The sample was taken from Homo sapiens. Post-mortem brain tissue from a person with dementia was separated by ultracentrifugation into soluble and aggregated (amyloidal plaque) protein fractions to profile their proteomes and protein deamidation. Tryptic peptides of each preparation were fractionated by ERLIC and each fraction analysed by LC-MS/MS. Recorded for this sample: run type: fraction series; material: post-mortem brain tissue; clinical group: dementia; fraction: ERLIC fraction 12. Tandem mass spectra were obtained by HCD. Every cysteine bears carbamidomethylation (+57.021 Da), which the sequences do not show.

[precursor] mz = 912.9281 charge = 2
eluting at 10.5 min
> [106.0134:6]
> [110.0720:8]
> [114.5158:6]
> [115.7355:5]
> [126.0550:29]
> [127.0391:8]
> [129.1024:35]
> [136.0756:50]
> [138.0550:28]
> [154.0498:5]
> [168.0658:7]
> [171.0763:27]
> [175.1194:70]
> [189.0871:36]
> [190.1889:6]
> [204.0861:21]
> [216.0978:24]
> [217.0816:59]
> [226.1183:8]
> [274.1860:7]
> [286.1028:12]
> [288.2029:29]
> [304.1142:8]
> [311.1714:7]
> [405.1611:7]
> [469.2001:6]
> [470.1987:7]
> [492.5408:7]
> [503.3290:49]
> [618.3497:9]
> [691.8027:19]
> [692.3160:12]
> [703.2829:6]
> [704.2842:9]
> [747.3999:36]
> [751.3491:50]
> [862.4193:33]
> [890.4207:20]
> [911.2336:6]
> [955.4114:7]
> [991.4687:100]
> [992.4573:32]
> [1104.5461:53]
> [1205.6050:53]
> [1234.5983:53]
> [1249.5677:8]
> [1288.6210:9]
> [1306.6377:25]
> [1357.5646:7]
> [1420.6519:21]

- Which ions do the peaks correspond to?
  y1 +R 175.1194
y2 +V 274.1860
y4 +TK 503.3290
y5 +D 618.3497
y6 +E 747.3999
y7 +D 862.4193
y8 +E 991.4687
y9 +I 1104.5461
y10 +T 1205.6050
y11 +T 1306.6377
b2 +SE 217.0816
b3 +S 304.1142
b4 +T 405.1611
y11-H2O 1288.6210
b3-H2O 286.1028
b7-H2O 703.2829
b7-NH3 704.2842
a2 189.0871
TN internal 216.0978

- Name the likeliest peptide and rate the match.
  SESTNTTIEDEDTKVR (prob. 99%)